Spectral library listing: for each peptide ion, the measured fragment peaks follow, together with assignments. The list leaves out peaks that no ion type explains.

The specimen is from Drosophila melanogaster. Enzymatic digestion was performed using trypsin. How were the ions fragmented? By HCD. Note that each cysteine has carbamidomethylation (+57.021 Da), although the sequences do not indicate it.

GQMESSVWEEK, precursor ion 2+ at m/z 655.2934
101.07 12.8 = imm Q
104.05 17.0 = imm M
129.10 73.8 = y1-H2O
130.09 16.5 = y1-NH3
147.11 37.0 = y1
169.06 58.1 = b2-NH3
186.09 100.0 = b2
258.15 24.8 = y2-H2O
276.16 10.8 = y2
317.13 13.6 = b3
387.19 18.5 = y3-H2O
405.20 13.7 = y3
591.28 34.2 = y4
777.38 10.3 = y6
864.42 39.4 = y7
993.46 40.4 = y8
1124.50 66.5 = y9
Posterior probability: 99%

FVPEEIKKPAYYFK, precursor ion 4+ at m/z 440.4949
102.06 2.2 = imm E
120.08 100.0 = imm F
129.10 45.7 = y1-H2O
130.09 8.2 = y1-NH3
136.08 11.6 = imm Y
141.10 2.5 = internal PA-CO
147.11 13.7 = y1
169.10 3.7 = internal PA
199.11 12.0 = internal PE-CO
219.15 46.0 = a2
227.10 12.1 = internal PE
241.08 2.0 = internal EE-H2O
242.19 3.6 = internal IK
247.15 5.6 = b2
257.20 4.7 = internal KK
259.09 5.1 = internal EE
294.18 5.3 = y2
332.16 3.6 = internal PAY
356.15 16.8 = internal PEE
394.70 7.1 = y6++
422.24 4.0 = b7++
457.25 3.8 = y3
469.23 4.7 = internal PEEI
495.23 4.7 = internal PAYY
597.33 2.0 = internal PEEIK
620.31 5.4 = y4
642.29 2.9 = internal PAYYF
691.35 5.5 = y5
708.38 4.9 = y11++
788.40 25.0 = y6
916.50 4.2 = y7
1044.59 2.3 = y8
Posterior probability: 99%